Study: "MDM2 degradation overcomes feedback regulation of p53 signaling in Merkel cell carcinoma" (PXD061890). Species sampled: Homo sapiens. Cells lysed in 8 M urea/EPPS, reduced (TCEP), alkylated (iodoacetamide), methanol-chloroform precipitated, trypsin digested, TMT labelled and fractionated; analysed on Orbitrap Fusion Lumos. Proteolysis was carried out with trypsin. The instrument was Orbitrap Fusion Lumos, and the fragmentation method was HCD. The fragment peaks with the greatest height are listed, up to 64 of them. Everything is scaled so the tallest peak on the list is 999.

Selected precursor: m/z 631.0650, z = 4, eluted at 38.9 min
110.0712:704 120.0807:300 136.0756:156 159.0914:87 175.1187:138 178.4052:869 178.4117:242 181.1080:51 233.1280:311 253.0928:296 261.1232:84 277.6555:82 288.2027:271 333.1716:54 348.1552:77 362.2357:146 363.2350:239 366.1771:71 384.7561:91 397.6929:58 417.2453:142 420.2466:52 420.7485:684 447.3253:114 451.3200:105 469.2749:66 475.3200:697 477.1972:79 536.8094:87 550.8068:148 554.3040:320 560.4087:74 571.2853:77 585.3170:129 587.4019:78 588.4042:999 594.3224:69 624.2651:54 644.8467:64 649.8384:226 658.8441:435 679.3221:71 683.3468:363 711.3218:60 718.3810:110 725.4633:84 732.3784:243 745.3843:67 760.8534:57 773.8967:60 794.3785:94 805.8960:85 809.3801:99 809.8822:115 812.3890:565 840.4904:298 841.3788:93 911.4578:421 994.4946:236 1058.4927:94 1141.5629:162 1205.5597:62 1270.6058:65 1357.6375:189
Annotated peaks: 175.1187: y1; 288.2027: y2; 417.2453: y3; 554.3040: y4; 277.6555: y4^2; 683.3468: y5; 812.3890: y6; 911.4578: y7; 1058.4927: y8; 1205.5597: y9; 711.3218: y11^2; 841.3788: y13^2; 362.2357: b1; 475.3200: b2; 588.4042: b3; 725.4633: b4; 363.2350: b4^2; 840.4904: b5; 420.7485: b5^2; 469.2749: b6^2; 550.8068: b7^2; 594.3224: b8^2; 658.8441: b9^2; 732.3784: b10^2; 805.8960: b11^2; 333.1716: y5-18^2; 794.3785: y6-18; 397.6929: y6-18^2; 994.4946: y8-64; 1141.5629: y9-64; 1270.6058: y10-64; 1357.6375: y11-64; 679.3221: y11-64^2; 809.3801: y13-64^2; 585.3170: b8-18^2; 649.8384: b9-18^2; 447.3253: a2; 560.4087: a3; 233.1280: internal-PY-28; 253.0928: internal-HD; 261.1232: internal-PY; 348.1552: internal-PYS; 366.1771: internal-IHD; 477.1972: internal-PYSE; 624.2651: internal-PYSEF; 110.0712: imm H; 120.0807: imm F; 136.0756: imm Y; 809.8822: y13-64^2 M+1
Match: (tmtpro)-GIIHDPYSEFM(ox)VEEHELR, 99%
Chemical formula: C106[13C]7H170N26[15N]2O35S; Precursor error: +1.2 ppm; Bond coverage: 17 of 17; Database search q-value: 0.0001; Protein's organism: Homo sapiens; Neutral mass: 2520.231 Da